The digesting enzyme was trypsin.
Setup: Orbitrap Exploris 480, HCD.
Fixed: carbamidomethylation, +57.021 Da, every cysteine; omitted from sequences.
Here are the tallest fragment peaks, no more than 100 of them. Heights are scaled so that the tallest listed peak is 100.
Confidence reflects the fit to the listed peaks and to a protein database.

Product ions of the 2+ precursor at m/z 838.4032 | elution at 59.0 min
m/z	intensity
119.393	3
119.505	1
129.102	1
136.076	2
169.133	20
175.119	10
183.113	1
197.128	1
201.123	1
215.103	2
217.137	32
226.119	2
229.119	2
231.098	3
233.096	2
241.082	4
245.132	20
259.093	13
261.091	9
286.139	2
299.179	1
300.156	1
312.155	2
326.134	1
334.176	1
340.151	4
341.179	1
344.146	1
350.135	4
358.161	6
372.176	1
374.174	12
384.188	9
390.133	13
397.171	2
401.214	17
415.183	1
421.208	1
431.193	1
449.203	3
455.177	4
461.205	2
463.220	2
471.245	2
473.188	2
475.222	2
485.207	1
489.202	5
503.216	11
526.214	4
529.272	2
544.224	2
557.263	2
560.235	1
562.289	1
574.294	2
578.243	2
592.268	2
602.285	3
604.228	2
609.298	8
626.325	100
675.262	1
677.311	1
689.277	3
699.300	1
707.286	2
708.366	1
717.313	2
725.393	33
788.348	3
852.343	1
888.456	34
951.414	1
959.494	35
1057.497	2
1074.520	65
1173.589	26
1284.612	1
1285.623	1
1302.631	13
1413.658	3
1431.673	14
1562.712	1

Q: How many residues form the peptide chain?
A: Residue count: 14.

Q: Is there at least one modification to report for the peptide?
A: None.

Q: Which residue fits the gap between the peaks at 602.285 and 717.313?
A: gap=115.028; residue=aspartate (D); residue mass=115.027

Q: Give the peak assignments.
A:
mz,ion
175.12,y1 +R
401.21,y3 +PE
529.27,y4 +Q
626.33,y5 +P
725.39,y6 +V
888.46,y7 +Y
959.49,y8 +A
1074.52,y9 +D
1173.59,y10 +V
1302.63,y11 +E
1431.67,y12 +E
1562.71,y13 +M
245.13,b2 +LM
374.17,b3 +E
503.22,b4 +E
602.29,b5 +V
717.31,b6 +D
788.35,b7 +A
951.41,b8 +Y
384.19,y3-NH3
609.30,y5-NH3
708.37,y6-NH3
471.25,y8-H2O++
1057.50,y9-NH3
1284.61,y11-H2O
1413.66,y12-H2O
485.21,b4-H2O
699.30,b6-H2O
217.14,a2
475.22,a4
574.29,a5
169.13,internal VP-CO
197.13,internal VP
201.12,internal EV-CO
215.10,internal VD
226.12,internal PQ
229.12,internal EV
231.10,internal EE-CO
233.10,internal ME-CO
241.08,internal EE-H2O
259.09,internal EE
261.09,internal ME
286.14,internal VDA
326.13,internal EVD-H2O
334.18,internal AYV
340.15,internal EEV-H2O
344.15,internal EVD
350.14,internal DAY
358.16,internal EEV
390.13,internal MEE
415.18,internal EVDA
449.20,internal VDAY
473.19,internal EEVD
489.20,internal MEEV
136.08,immonium Y
1285.62,y11-H2O isotope

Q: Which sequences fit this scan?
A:
1) LMEEVDAYVPQPER | near certain, 99%

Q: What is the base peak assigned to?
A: The signal at m/z 626.325 corresponds to y5, namely the last 5 residues (PQPER), charge 1+.